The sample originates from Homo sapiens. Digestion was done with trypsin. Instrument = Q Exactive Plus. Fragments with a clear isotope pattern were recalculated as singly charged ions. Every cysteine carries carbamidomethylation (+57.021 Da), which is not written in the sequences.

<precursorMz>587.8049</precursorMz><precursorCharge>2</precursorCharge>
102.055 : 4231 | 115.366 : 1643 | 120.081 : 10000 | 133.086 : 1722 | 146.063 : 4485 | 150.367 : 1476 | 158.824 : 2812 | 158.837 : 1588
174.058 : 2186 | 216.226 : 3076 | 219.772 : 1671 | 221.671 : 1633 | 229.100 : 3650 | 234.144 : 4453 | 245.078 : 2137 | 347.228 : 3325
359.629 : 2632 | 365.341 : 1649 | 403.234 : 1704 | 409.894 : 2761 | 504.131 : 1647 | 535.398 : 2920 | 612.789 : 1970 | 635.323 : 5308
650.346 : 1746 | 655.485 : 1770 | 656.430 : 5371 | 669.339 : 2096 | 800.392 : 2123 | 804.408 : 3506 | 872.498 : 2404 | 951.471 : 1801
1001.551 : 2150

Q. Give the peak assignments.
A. 234.144 y2+ +SK; 347.228 y3+ +I; 656.430 y6+ +PLV; 872.498 y8+ +DT; 1001.551 y9+ +E; 174.058 b1+ +(ac)-M; 146.063 a1+; 102.055 imm(E)

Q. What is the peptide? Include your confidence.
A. (ac)-MEDTPLVISK
Reliability: 99%
Alternatives: none close